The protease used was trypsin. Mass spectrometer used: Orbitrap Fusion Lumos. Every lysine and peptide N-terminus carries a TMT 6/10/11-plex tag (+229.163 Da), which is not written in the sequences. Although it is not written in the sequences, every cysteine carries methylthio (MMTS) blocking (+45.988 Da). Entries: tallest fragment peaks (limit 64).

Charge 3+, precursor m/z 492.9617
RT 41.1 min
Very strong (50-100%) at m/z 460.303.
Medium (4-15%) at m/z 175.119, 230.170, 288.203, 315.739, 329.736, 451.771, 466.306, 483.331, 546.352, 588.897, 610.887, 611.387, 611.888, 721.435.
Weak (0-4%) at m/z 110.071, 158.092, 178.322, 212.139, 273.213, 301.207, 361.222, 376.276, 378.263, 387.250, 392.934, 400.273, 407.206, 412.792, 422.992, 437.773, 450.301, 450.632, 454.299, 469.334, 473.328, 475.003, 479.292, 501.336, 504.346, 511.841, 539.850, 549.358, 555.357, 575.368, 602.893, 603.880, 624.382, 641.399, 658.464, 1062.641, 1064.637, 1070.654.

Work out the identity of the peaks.
175.119 [y1] | 288.203 [y2] | 301.207 [b1] | 658.464 [b2] | 329.736 [b2^2+] | 378.263 [b3^2+] | 483.331 [b5^2+] | 511.841 [b6^2+] | 158.092 [y1-NH3] | 624.382 [y6-H3PO4] | 721.435 [y7-H3PO4] | 361.222 [y7-H3PO4^2+] | 539.850 [y8-H3PO4^2+] | 546.352 [b7-H3PO4^2+] | 602.893 [b8-H3PO4^2+] | 273.213 [a1] | 460.303 [precursor-H3PO4^3+] | 230.170 [intact tag]

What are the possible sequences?
AKPPLGS[Phospho]LR
Match probability: 99%

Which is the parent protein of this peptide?
Liver carboxylesterase 1 (Ces1, Q8VCC2), residues 56 to 64 (not unique: other genes encoding it, 6).

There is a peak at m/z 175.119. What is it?
m/z 175.119 is due to y1, that is, the last residue (R), charge 1+.

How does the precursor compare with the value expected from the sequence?
Calculation gives m/z 492.9616, hence an error of +0.1 ppm.

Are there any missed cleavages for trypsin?
No, none.